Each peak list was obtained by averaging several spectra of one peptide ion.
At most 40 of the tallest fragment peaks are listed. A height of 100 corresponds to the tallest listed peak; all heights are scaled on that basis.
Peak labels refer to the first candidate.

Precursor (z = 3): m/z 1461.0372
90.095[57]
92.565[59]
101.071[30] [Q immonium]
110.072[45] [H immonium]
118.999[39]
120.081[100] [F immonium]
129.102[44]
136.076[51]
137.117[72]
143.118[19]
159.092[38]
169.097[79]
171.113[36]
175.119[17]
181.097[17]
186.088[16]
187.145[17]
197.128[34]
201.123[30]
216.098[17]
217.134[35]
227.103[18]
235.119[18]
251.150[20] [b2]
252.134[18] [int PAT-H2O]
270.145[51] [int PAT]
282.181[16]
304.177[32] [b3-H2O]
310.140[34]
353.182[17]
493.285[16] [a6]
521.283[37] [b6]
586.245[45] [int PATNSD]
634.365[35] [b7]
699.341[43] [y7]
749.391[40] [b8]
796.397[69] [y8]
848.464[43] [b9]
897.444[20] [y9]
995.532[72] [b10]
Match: HLAGAAIDVFPTEPATNSDPFTSPLCEFDN[Deamidated]VLLTPHIGGSTQ (0.35) / HLAGAAIDVFPTEPATN[Deamidated]SDPFTSPLCEFDNVLLTPHIGGSTQ (0.25)

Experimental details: Source organism: Escherichia coli. Fragmentation type: HCD.